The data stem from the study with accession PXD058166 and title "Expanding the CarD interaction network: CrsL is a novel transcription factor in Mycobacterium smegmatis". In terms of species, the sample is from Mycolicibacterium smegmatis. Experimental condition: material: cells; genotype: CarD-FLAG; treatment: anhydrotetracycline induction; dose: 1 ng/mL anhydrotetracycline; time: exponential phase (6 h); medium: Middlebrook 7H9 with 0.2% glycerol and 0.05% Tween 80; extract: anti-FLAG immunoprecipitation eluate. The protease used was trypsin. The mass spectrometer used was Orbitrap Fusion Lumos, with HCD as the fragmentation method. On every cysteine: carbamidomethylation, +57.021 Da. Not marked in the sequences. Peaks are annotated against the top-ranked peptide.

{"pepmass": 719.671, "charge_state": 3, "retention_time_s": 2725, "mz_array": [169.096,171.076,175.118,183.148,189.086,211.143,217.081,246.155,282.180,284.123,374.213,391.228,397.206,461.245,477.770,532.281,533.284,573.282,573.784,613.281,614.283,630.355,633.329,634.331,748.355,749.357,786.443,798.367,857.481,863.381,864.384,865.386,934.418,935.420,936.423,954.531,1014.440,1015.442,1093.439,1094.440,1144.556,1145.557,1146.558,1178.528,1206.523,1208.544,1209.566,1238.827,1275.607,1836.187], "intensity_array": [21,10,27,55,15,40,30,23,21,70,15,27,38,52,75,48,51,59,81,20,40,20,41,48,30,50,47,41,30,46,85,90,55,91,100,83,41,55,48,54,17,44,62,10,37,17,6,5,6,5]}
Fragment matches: 175.118 = y(1), 246.155 = y(2), 374.213 = y(3), 461.245 = y(4), 532.281 = y(5), 633.329 = y(6), 748.355 = y(7), 863.381 = y(8), 934.418 = y(9), 1144.556 = y(11), 217.081 = b(2), 613.281 = b(6), 189.086 = a(2), 282.180 = internal PLA, 284.123 = internal DPA, 397.206 = internal PADL
Peptide: TDPADLGDVEPLADDTASQAR 99%
Calculated monoisotopic mass: 2155.9869 Da; Bonds covered: 12 of 20; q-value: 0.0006; From protein: Uncharacterized protein (MSMEI_5730, I7GFU6); Location: 5-25; Order not shown by the fragments: T1-D2, P3-L6, G7-E10, P11-L12